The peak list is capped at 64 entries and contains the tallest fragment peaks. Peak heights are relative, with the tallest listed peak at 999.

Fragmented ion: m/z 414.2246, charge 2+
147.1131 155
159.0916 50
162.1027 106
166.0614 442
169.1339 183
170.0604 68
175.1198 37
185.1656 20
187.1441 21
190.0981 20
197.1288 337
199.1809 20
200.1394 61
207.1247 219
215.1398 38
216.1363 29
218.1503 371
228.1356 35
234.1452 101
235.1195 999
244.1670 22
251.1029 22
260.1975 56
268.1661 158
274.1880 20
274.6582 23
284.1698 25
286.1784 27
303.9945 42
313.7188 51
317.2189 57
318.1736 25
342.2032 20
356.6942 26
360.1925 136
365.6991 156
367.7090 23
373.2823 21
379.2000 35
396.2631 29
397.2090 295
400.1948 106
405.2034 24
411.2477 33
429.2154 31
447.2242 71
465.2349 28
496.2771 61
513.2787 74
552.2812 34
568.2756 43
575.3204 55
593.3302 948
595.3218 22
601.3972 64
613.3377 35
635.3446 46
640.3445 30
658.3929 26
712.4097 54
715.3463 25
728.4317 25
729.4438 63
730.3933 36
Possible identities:
1. LGEPFHK: 85%
Modified residues: none
Elemental formula: C39H58N10O10
Matched intensity: 8%
Backbone bonds with an ion: 3 of 6
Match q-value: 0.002
Species: Bos taurus
Observed mass: 826.435 Da
Order taken from the database: L1-P4
Fragment ions: 147.1131 [y1] | 284.1698 [y2] | 379.2000 [b4-H2O] | 397.2090 [b4]

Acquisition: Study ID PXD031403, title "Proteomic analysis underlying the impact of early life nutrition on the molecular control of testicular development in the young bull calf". Species: Bos taurus. Enzymatic digestion was performed using trypsin. Fragmentation by HCD; spectra measured on Q Exactive.